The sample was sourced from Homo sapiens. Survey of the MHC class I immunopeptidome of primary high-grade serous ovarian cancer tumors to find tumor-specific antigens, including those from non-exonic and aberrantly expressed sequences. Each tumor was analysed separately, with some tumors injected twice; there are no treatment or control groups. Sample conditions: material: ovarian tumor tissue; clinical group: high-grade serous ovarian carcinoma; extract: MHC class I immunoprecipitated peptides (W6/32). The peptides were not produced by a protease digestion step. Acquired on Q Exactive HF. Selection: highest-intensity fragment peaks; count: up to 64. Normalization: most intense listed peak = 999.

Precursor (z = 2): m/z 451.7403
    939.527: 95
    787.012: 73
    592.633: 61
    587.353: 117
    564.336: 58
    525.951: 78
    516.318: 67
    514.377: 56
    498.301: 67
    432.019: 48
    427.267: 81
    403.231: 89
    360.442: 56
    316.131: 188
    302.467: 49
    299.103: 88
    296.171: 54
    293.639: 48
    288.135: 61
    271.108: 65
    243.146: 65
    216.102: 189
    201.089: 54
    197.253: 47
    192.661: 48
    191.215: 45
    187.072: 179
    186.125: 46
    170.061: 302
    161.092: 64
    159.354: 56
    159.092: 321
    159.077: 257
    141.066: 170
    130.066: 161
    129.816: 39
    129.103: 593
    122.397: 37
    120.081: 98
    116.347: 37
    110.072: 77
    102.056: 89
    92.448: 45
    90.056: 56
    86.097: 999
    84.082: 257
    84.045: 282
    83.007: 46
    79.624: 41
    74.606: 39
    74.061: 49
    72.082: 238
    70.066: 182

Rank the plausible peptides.
WEALGGKAA (secure)

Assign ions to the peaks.
y1+ 90.06; y2+ 161.09; y5+ 403.23; y6+ 516.32; y7+ 587.35; b2+ 316.13; a2+ 288.14; int(GGK) 243.15; Imm-E-H2O 84.05; Imm-K-NH3 84.08; Imm-L/I 86.10; Imm-E 102.06; Imm-W 159.09